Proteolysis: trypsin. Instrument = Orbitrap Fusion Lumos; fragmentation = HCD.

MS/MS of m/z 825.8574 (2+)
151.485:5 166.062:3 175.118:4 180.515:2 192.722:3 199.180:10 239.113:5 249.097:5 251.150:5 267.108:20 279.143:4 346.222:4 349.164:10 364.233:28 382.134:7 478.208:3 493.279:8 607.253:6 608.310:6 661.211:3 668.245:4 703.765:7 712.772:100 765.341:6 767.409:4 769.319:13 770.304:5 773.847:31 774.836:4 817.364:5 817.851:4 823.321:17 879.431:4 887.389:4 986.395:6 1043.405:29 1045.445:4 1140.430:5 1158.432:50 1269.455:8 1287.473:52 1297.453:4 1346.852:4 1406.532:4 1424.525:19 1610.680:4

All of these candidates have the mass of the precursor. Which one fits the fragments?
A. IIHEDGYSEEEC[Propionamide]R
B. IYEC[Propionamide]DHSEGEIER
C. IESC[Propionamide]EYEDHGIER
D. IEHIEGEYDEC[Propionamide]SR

A
The number of matched b and y ions is 14 for A, 2 for B, 2 for C and 4 for D.

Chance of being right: 90%
Peak annotations: 712.772 = y11++, 1287.473 = y10, 1158.432 = y9, 1043.405 = y8, 364.233 = b3, 267.108 = HE internal, 1424.525 = y11, 823.321 = y6, 769.319 = y12++, 349.164 = y2, 199.180 = a2, 1269.455 = y10-H2O, 493.279 = b4, 703.765 = y11-H2O++, 382.134 = HED internal, 607.253 = y4, 986.395 = y7, 1140.430 = y9-H2O, 251.150 = IH internal, 239.113 = HE-CO internal, 249.097 = HE-H2O internal, 346.222 = b3-H2O, 175.118 = y1, 1406.532 = y11-H2O, 478.208 = y3